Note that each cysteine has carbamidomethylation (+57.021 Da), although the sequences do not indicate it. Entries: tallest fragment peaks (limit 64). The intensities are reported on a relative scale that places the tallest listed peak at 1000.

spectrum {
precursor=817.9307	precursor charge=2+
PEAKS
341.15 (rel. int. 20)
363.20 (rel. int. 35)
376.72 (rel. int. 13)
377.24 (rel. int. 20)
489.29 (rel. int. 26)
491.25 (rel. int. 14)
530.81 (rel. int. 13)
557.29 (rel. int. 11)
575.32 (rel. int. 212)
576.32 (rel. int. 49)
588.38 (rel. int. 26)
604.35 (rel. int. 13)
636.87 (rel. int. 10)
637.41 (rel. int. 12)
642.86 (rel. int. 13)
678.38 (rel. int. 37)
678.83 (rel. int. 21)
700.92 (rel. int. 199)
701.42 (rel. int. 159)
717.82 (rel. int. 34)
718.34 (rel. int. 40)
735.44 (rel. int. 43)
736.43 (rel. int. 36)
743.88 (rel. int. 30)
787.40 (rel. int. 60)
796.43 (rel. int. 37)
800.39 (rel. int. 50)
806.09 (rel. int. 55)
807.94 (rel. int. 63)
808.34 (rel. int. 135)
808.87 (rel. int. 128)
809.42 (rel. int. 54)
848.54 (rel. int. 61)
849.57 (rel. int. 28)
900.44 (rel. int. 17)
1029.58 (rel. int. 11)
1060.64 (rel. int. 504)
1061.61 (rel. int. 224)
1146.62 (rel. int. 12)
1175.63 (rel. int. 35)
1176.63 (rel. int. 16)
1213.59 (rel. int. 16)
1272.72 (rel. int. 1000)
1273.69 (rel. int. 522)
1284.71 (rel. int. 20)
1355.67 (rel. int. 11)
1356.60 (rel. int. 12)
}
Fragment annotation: y5 at 489.29, y6 at 588.38, y7 at 735.44, y8 at 848.54, y10 at 1060.64, y11 at 1175.63, y12 at 1272.72, y13++ at 700.92, b3 at 363.20, b5 at 575.32, b7 at 787.40, b8 at 900.44, b10 at 1146.62, y7-NH3 at 718.34, b5-H2O at 557.29, b9-H2O at 1029.58, p-H2O++ at 808.87, b5 M+1 at 576.32, y8 M+1 at 849.57, y10 M+1 at 1061.61, y11 M+1 at 1176.63, y12 M+1 at 1273.69
Proposed peptide: YAKPDPDLFVTAAAR 99%
Formula: C75H115N19O22 | Theoretical neutral mass: 1633.8464 Da | Mass error: +0.3 ppm | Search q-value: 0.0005 | Precursor neutral mass: 1633.847 Da | Residues the ladder does not order: Y1-A2, P6-D7, T11-R15

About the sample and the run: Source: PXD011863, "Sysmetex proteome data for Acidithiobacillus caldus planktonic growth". In terms of species, the sample is from Acidithiobacillus caldus. The sample: material: planktonic cells. Proteins were cut into peptides with trypsin. Note that the instrument was LTQ Orbitrap Elite. Expect fragment mass errors of up to 0.5 m/z.